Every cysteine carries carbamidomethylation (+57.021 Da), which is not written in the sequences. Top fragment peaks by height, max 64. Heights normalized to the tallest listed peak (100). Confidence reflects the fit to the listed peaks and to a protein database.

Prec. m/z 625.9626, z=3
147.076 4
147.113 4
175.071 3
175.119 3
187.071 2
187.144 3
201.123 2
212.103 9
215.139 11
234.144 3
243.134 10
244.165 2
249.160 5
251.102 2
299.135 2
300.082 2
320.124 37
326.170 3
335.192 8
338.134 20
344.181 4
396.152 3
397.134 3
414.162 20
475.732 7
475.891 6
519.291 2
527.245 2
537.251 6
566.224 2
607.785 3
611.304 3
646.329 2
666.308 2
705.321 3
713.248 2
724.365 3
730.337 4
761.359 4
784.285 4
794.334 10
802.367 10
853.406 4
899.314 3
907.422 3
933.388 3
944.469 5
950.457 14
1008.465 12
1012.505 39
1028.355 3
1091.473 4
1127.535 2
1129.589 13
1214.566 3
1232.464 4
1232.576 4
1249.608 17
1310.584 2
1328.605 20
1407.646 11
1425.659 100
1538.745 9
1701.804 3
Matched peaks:
147.113 y1 +K
234.144 y2 +S
335.192 y3 +T
537.251 y5 +SD
802.367 y7 +HQ
1012.505 y9 +PL
1127.535 y10 +D
1214.566 y11 +S
607.785 y11 2+
1328.605 y12 +N
1425.659 y13 +P
1538.745 y14 +L
1701.804 y15 +Y
175.071 b2 +SS
338.134 b3 +Y
1407.646 y13-H2O
761.359 y14-NH3 2+
320.124 b3-H2O
705.321 b13-NH3 2+
147.076 a2
212.103 int PN
251.102 int SY
299.135 int PNS
326.170 int DPL
414.162 int PNSD
Assignment: SSYLPNSDPLHQSDTSK (0.99)
Elemental formula: C79H122N22O31
Calculated mass: 1874.8646 Da
Mass error: +0.7 ppm
Intensity explained: 63%
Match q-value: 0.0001
Protein match: Ankyrin repeat domain-containing protein 17 (Ankrd17, Q99NH0)
Location: 2283-2299
Species: Mus musculus
Residues whose order the peaks leave open: P9-L10, H11-Q12, S13-D14

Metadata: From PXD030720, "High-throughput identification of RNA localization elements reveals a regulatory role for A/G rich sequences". The biological material was derived from Mus musculus. The sample: material: RNA pull-down eluate from differentiated neuronal cell lysate; extract: desthiobiotinylated RNA affinity purification. The proteins had been digested by trypsin. Instrument used: Q Exactive HF. These are deconvoluted peaks, so an ion of higher charge, the precursor included, can appear at its 1+ m/z.